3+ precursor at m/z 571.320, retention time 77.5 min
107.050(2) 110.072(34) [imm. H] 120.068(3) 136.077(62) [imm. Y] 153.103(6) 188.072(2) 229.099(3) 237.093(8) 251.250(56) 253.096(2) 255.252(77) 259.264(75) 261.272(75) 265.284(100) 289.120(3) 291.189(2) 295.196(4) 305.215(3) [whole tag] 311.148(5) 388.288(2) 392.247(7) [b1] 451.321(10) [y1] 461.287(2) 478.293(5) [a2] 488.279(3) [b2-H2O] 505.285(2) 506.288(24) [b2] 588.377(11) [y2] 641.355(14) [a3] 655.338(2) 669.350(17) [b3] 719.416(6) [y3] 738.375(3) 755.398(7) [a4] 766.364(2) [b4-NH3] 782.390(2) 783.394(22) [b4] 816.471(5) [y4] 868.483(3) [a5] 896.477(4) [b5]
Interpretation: [TMTpro]-SNYNLPMHK[TMTpro] - 99%
Chemical formula: C64[13C]14H124N16[15N]4O20S
Explained intensity: 36%
Bond coverage: 8 of 8
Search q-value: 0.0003
Residues whose order the peaks leave open: none

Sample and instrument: The sample under study is from Cricetulus griseus. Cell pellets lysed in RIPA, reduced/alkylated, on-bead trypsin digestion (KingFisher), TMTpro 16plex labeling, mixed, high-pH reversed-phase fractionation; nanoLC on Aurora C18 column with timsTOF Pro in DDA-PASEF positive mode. Sample conditions: run type: fraction series; strain: CHO-K1 GS; material: cells; extract: tryptic peptides, high pH reversed-phase fraction; fraction: fraction 3. Proteins were digested with trypsin. Spectra from timsTOF Pro.